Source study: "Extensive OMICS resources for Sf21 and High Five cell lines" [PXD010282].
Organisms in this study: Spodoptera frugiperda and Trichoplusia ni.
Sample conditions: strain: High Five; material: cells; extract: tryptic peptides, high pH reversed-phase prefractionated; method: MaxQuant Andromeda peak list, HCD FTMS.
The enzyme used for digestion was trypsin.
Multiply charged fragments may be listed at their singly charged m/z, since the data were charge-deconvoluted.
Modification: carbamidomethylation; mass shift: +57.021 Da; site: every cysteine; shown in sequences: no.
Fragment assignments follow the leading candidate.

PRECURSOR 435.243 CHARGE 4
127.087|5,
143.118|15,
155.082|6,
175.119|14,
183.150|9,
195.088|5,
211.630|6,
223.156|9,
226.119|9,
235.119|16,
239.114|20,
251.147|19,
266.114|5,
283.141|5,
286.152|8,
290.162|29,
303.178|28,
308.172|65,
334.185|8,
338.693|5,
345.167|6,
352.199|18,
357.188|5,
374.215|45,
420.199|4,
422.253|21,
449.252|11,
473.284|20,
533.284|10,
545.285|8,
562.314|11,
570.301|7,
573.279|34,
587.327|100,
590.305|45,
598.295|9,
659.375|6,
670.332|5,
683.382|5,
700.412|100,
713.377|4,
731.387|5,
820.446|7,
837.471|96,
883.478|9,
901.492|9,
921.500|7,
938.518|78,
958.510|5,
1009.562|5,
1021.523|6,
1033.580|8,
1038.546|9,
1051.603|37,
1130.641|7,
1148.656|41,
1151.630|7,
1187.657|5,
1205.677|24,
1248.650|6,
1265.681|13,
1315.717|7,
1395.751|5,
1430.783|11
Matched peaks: 175.119 y1+, 303.178 y2+, 374.215 y3+, 473.284 y4+, 587.327 y5+, 700.412 y6+, 837.471 y7+, 938.518 y8+, 1051.603 y9+, 1148.656 y10+, 1205.677 y11+, 1430.783 y13+, 308.172 b3+, 533.284 b5+, 590.305 b6+, 901.492 b9+, 1038.546 b10+, 1151.630 b11+, 1265.681 b12+, 286.152 y2-NH3+, 357.188 y3-NH3+, 570.301 y5-NH3+, 683.382 y6-NH3+, 820.446 y7-NH3+, 921.500 y8-NH3+, 1130.641 y10-H2O+, 1187.657 y11-H2O+, 1315.717 y12-H2O+, 290.162 b3-H2O+, 573.279 b6-NH3+, 670.332 b7-NH3+, 883.478 b9-H2O+, 1021.523 b10-NH3+, 1248.650 b12-NH3+, 143.118 a2+, 562.314 a6+, 127.087 internal-GP-CO, 155.082 internal-GP, 226.119 internal-PQ, 235.119 internal-HP, 239.114 internal-TH, 283.141 internal-PQG, 352.199 internal-LTH, 420.199 internal-HPQG, 449.252 internal-PLTH
Possible sequences:
- GLHPQGPLTHINVAQR	near certain
Modified residues: none
Molecular formula: C76H124N26O21
Monoisotopic mass: 1736.9434 Da
Bonds covered: 12 of 15
Protein match: Pyruvate dehydrogenase E1 component subunit alpha (LOC113499844, A0A7E5W6S4)
Protein's organism: Trichoplusia ni
Neutral mass: 1736.943 Da